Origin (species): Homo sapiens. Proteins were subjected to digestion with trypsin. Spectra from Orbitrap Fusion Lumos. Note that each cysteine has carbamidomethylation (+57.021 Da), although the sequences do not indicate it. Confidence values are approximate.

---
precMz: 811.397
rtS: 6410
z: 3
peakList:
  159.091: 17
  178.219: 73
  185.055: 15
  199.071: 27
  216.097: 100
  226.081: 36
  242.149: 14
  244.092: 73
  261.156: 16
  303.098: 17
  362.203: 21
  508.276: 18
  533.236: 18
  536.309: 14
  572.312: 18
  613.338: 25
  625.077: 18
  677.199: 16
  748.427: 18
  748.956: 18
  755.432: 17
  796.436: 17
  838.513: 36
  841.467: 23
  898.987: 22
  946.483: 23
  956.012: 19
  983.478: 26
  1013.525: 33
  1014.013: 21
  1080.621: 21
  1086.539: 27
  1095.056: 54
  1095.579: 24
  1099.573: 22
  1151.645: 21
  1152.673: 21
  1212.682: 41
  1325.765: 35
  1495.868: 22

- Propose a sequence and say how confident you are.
    NEYDDNGEGIILFRPSHLTNK (prob. 99%)

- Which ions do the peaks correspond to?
  261.156 y2 | 362.203 y3 | 796.436 y7 | 1212.682 y10 | 1325.765 y11 | 1495.868 y13 | 748.427 y13++ | 841.467 y15++ | 956.012 y17++ | 1013.525 y18++ | 1095.056 y19++ | 244.092 b2 | 1086.539 b19++ | 226.081 b2-H2O | 216.097 a2

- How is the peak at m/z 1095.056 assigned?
  That peak, m/z 1095.056, is y19++: the last 19 residues (YDDNGEGIILFRPSHLTNK), charge 2+.